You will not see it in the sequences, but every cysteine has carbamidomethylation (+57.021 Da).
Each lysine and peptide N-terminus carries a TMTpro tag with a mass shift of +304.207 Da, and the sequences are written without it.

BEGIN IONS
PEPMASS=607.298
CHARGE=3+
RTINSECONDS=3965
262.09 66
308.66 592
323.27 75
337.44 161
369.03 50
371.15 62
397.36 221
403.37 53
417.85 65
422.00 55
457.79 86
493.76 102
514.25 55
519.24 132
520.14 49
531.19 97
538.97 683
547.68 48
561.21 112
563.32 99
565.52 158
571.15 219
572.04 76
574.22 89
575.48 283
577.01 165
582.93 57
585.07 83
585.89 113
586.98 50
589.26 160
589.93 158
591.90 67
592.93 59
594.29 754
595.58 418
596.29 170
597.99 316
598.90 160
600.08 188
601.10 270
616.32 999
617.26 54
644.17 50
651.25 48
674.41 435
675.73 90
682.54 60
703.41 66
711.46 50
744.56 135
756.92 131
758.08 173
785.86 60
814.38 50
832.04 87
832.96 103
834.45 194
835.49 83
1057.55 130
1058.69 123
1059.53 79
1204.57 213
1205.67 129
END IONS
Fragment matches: y(2) at 262.09 | y(5)++ at 308.66 | y(8)++ at 493.76 | y(4) at 519.24 | y(4) M+1 at 520.14 | b(6)++ at 538.97 | b(2) at 561.21 | y(9)++ at 574.22 | b(7)-H2O++ at 594.29 | y(5) at 616.32 | y(5) M+1 at 617.26 | b(8)++ at 651.25 | b(3) at 674.41 | b(11)-H2O++ at 814.38 | b(4) at 834.45 | b(4) M+1 at 835.49 | b(7) at 1204.57 | b(7) M+1 at 1205.67
Top candidate: QQICNQQPPCSR, secure
Elemental formula: C67[13C]7H123N23[15N]2O24S2; Calculated mass: 1818.8790 Da; Share of listed intensity explained: 46%; Species: Homo sapiens; Observed mass: 1818.872 Da; Residues whose order the peaks leave open: Q1-Q2, N5-Q6, P9-C10, S11-R12

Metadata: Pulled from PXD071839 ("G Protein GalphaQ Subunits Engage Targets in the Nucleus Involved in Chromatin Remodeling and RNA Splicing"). The analysed material came from Homo sapiens. Experimental condition: strain: HEK293A; material: cells; extract: streptavidin pulldown of biotinylated proteins; multiplexed conditions: Galphaq(Q209L)-TurboID, Galphaq(wild type)-TurboID, TurboID-CaaX control. Enzyme used for proteolysis: trypsin. Data were collected with CID fragmentation on Orbitrap Fusion. Fragment m/z values are accurate only to about 0.5.